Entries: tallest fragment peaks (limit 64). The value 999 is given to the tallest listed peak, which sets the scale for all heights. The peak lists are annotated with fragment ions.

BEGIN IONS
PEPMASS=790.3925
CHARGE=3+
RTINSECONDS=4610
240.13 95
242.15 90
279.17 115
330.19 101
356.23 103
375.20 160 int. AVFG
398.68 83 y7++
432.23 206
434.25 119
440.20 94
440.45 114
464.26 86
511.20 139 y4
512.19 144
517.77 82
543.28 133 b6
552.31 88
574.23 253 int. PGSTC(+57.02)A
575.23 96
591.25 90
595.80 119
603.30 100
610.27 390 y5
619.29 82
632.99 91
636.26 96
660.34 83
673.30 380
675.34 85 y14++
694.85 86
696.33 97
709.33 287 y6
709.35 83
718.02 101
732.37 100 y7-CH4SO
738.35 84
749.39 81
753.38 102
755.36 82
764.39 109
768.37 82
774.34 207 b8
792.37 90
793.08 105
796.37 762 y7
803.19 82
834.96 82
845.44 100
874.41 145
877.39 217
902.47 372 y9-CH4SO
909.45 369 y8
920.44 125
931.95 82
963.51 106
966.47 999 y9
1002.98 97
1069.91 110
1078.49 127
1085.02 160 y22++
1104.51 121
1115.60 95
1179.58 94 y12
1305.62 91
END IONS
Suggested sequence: VTPGSTC(+57.02)AVFGLGGVGLSVVM(+15.99)GC(+57.02)K
Conf.: fairly confident
Mods: carbamidomethylation on C7, oxidation on M21 and carbamidomethylation on C23; Molecular formula: C101H169N27O32S3; Calculated mass: 2368.1589 Da; Error: -1.4 ppm; Explained intensity: 47%; Bonds covered: 11 of 23

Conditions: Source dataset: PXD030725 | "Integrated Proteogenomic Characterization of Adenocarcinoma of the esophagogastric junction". The sample was obtained from Homo sapiens. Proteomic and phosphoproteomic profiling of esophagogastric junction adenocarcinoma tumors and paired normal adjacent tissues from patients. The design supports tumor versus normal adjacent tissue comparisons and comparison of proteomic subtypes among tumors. Recorded for this sample: material: esophagogastric junction tissue. The peptides result from digestion with trypsin. The data come from autoflex.